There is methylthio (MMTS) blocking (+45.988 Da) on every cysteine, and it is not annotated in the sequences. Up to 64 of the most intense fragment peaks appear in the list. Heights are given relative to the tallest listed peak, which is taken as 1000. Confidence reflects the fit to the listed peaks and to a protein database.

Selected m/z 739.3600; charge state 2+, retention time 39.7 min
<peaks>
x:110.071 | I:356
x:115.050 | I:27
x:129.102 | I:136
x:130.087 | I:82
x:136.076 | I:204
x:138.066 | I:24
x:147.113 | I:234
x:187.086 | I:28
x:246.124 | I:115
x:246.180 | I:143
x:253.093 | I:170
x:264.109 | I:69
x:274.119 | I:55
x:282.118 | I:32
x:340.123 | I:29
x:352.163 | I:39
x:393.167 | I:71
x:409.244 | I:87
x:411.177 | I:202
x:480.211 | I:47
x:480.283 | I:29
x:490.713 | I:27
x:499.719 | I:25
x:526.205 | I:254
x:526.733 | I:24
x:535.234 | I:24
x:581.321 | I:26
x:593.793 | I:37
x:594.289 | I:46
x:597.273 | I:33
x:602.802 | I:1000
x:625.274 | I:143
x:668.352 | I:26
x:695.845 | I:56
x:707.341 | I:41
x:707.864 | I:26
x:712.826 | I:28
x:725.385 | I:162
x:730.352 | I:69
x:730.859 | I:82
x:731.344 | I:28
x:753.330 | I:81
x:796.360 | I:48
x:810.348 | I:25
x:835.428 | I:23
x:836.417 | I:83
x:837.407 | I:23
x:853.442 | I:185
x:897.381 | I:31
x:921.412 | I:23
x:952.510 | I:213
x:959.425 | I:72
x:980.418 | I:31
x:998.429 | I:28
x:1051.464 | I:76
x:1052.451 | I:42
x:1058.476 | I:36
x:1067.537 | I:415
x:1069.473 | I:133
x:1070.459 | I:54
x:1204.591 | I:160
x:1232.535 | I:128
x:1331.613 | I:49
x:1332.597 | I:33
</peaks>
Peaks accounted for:
- 110.07: imm. H
- 129.10: y1-H2O
- 130.09: y1-NH3
- 136.08: imm. Y
- 147.11: y1
- 246.12: a2
- 246.18: y2
- 253.09: internal HD
- 274.12: b2
- 352.16: internal HDV
- 393.17: b3-H2O
- 409.24: y3
- 411.18: b3
- 480.28: y4
- 490.71: b9-H2O++
- 499.72: b9++
- 526.21: b4
- 526.73: b10-NH3++
- 535.23: b10++
- 581.32: y5
- 593.79: y11-H2O++
- 594.29: y11-NH3++
- 602.80: y11++
- 625.27: b5
- 668.35: y6
- 695.85: y12++
- 725.39: y7
- 730.35: prec-H2O++
- 730.86: prec-H2O++ iso1
- 753.33: b6
- 810.35: b7
- 835.43: y8-H2O
- 836.42: y8-NH3
- 853.44: y8
- 897.38: b8
- 952.51: y9
- 980.42: b9-H2O
- 998.43: b9
- 1051.46: b10-H2O
- 1052.45: b10-NH3
- 1067.54: y10
- 1069.47: b10
- 1204.59: y11
- 1232.54: b11
- 1331.61: b12
Likeliest peptide: SWHDVQGSTAYVK (confidence 99%)
Mods: none
Bond coverage: 12 of 12
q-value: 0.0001
Protein: Tumor protein D54 (Tpd52l2, Q6PCT3)
Taxon: Rattus norvegicus
Precursor neutral mass: 1476.705 Da
Stretches of unproven order: none

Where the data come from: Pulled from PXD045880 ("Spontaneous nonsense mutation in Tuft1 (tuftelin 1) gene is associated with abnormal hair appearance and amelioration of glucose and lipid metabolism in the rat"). The sample was obtained from Rattus norvegicus. Experimental condition: strain: BXH6 recombinant inbred; material: liver; genotype: Tuft1 nonsense mutant. Digestion enzyme: trypsin. Measured on Orbitrap Exploris 480 (HCD).